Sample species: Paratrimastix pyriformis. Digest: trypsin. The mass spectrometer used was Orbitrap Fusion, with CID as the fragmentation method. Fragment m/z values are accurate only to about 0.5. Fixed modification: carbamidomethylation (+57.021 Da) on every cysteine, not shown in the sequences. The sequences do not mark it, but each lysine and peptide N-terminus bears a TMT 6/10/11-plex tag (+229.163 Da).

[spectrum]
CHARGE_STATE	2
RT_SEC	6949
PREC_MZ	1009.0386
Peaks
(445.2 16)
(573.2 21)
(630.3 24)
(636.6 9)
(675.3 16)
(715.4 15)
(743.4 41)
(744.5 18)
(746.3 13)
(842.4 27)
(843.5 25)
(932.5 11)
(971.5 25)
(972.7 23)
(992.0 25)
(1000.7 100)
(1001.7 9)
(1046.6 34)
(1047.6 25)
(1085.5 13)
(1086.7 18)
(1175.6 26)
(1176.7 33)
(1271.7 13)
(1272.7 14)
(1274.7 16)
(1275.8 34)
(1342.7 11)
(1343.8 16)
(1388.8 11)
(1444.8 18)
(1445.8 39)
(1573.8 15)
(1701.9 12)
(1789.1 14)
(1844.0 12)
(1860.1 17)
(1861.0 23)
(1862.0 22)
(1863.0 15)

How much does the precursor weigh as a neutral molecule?
2016.063 Da [(m/z − 1.00728) × 2].

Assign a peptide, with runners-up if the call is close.
SGAQGLVENWASLNSVR, firm, 99%

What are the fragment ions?
743.4: b6
1046.6: y9
842.4: b7
1175.6: y10
971.5: b8
1047.6: y9 iso1
630.3: b5
573.2: b4
1444.8: y13
744.5: b6 iso1
445.2: b3
675.3: y6
1274.7: y11
715.4: a6
746.3: y7
1271.7: b10
1085.5: b9
932.5: y8
1342.7: b11

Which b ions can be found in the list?
b3, b4, b5, b6, b7, b8, b9, b10 and b11.

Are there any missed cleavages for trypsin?
Missed sites: 0.

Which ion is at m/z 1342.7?
m/z 1342.7: b11, the first 11 residues (SGAQGLVENWA), charge 1+.

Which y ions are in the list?
y6, y7, y8, y9, y10, y11 and y13.